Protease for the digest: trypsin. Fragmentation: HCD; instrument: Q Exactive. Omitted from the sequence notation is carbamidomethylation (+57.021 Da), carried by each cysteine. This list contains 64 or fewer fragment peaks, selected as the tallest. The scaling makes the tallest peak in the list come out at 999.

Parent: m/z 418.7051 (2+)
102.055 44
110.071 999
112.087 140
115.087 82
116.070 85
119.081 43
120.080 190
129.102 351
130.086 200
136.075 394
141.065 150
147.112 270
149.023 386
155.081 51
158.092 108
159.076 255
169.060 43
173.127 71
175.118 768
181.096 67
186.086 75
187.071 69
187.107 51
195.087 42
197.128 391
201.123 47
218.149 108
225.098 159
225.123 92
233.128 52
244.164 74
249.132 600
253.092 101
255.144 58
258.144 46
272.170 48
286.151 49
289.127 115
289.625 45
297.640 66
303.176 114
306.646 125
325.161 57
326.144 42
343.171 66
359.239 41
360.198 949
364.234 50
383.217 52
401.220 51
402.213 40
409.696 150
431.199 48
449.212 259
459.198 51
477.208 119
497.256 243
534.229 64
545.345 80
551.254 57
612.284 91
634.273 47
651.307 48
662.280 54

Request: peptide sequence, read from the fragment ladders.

Precursor m/z = 418.7051, charge = 2+, neutral mass = 835.396 Da.

The y series goes from the C-terminus, and its starting value is water plus a proton (19.018):
y1 175.118: +156.100 = R
y2 303.176: +128.058 = Q
y3 360.198: +57.022 = G
y4 497.256: +137.058 = H
y5 612.284: +115.028 = D
Intact peptide (MH+) less the final y ion: 224.12 = a stretch that the mass alone does not identify

b ions, from the N-terminus, starting at a proton (1.007):
b? 225.123: +224.116 = a stretch that the mass alone does not identify
b? 477.208: +252.085 = a gap, perhaps D + H
b? 534.229: +57.021 = G
b? 662.280: +128.051 = Q
The whole peptide (MH+ - H2O) lies 156.11 above the last b ion, matching R

Putting the steps together: <224.116>DHGQR. This is not a full sequence.

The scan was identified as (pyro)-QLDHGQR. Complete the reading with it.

(pyro)-QL accounts for the 224.116 gap (calc. 224.116).
The peptide's calculated mass is 835.394 Da.

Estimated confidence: firm
Fragment ions: y1 +R at 175.12; y2 +Q at 303.18; y3 +G at 360.20; y4 +H at 497.26; y4²⁺ at 249.13; y5 +D at 612.28; y5²⁺ at 306.65; b2 +(pyro)-QL at 225.12; b4 +DH at 477.21; b5 +G at 534.23; b6 +Q at 662.28; y1-NH3 at 158.09; y2-NH3 at 286.15; y3-NH3 at 343.17; y5-H2O²⁺ at 297.64; b4-H2O at 459.20; a2 at 197.13; a4 at 449.21; prec-H2O²⁺ at 409.70; int GQ at 186.09; int HG at 195.09; int DH-CO at 225.10; int DH at 253.09; imm H at 110.07; imm R-NH3 at 112.09